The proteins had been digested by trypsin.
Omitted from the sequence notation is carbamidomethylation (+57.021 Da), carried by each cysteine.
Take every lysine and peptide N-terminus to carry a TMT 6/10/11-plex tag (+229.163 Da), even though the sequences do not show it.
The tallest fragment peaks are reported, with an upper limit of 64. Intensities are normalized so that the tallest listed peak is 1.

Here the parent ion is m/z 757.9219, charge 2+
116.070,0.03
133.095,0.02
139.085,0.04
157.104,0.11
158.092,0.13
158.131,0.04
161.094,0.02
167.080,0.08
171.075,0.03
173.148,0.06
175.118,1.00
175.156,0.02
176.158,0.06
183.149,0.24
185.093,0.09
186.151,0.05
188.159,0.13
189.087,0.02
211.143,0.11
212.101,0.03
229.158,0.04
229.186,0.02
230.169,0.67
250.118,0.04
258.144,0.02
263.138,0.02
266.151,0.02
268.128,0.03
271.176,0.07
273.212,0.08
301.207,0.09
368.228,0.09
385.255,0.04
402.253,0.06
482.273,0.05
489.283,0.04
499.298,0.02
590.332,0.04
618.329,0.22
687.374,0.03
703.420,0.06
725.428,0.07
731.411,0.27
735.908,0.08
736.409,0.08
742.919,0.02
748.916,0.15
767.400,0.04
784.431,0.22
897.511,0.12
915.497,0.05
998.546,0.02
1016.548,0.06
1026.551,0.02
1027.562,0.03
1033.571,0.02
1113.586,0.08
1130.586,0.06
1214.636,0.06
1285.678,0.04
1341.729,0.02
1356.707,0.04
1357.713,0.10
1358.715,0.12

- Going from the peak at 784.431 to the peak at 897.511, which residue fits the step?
  The spacing of 113.080 matches leucine or isoleucine (L/I), whose residue mass is 113.084.

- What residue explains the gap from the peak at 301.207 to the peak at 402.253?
  With a residue mass of 101.048, threonine (T) matches the gap of 101.046.

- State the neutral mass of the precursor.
  Using (m/z − 1.00728) × 2, the mass is 1513.829 Da.

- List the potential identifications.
    ATSELPSTNPIR (0.99)

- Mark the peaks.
  158.09 [y1-NH3], 167.08 [int. PS-H2O], 171.08 [int. TS-H2O], 175.12 [y1], 183.15 [int. LP-CO], 185.09 [int. PS], 189.09 [int. TS], 211.14 [int. LP], 212.10 [int. NP], 230.17 [intact tag], 271.18 [y2-NH3], 273.21 [a1], 301.21 [b1], 368.23 [y3-NH3], 385.26 [y3], 402.25 [b2], 482.27 [y4-NH3], 489.28 [b3], 499.30 [y4], 590.33 [a4], 618.33 [b4], 687.37 [y6], 703.42 [a5], 731.41 [b5], 748.92 [parent-H2O 2+], 767.40 [y7-NH3], 784.43 [y7], 897.51 [y8], 915.50 [b7], 1016.55 [b8], 1026.55 [y9], 1027.56 [y9 iso1], 1113.59 [y10], 1130.59 [b9], 1214.64 [y11]

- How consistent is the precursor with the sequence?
  Theoretical m/z = 757.9224, thus error = -0.7 ppm.

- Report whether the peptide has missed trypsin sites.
  It has none.

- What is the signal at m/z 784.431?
  m/z 784.431 is labelled y7, which refers to the last 7 residues (PSTNPIR), charge 1+.